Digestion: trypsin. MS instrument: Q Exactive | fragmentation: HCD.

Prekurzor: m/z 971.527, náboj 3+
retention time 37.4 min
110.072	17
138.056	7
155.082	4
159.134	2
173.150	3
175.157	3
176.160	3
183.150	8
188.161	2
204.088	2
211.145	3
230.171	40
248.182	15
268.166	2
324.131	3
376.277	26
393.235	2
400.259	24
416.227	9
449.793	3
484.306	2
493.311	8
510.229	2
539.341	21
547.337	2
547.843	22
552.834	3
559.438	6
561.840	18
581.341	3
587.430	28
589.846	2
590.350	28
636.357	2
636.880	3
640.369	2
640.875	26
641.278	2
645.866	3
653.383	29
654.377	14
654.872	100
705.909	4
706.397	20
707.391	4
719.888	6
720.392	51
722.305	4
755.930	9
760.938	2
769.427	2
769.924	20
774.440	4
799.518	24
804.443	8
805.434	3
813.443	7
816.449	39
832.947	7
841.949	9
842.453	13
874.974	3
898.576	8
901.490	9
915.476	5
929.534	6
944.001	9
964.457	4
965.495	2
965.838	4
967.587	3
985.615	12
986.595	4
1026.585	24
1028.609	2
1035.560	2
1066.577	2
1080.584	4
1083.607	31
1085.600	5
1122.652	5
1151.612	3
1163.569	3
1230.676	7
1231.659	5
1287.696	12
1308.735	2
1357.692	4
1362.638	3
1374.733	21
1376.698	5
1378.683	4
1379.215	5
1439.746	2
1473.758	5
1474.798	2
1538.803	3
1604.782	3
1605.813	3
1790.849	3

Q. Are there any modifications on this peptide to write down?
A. Yes, modified as follows: a TMT 6/10/11-plex tag on the N-terminus, a TMT 6/10/11-plex tag on K1 and a TMT 6/10/11-plex tag on K20.

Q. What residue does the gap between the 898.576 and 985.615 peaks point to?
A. Gap 87.039: serine (S), residue mass 87.032.

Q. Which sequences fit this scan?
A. (+229.16)-K(+229.16)PDVSHGEMVSGFGPIYNYK(+229.16) [0.99]

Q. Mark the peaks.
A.
376.277	y1 +K(+229.16)
539.341	y2 +Y
653.383	y3 +N
816.449	y4 +Y
929.534	y5 +I
1026.585	y6 +P
1083.607	y7 +G
1230.676	y8 +F
1287.696	y9 +G
1374.733	y10 +S
1163.569	y19(2+)
587.430	b1 +(+229.16)-K(+229.16)
799.518	b3 +PD
400.259	b3(2+)
898.576	b4 +V
449.793	b4(2+)
985.615	b5 +S
493.311	b5(2+)
561.840	b6(2+) +H
590.350	b7(2+) +G
1308.735	b8 +E
654.872	b8(2+)
720.392	b9(2+) +M
769.924	b10(2+) +V
813.443	b11(2+) +S
841.949	b12(2+) +G
944.001	b14(2+) +FG
636.357	y3-NH3
1066.577	y7-NH3
1357.692	y10-NH3
484.306	b5-H2O(2+)
552.834	b6-H2O(2+)
581.341	b7-H2O(2+)
645.866	b8-H2O(2+)
804.443	b11-H2O(2+)
832.947	b12-H2O(2+)
559.438	a1
155.082	GP internal
183.150	PI-CO internal
211.145	PI internal
268.166	GPI internal
324.131	HGE internal
110.072	imm H
230.171	tag ion
842.453	b12(2+) 13C

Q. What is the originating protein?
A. C4b-binding protein alpha chain (C4BPA, P04003), residues 241 to 260.

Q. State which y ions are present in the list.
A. y1, y2, y3, y4, y5, y6, y7, y8, y9, y10 and y19.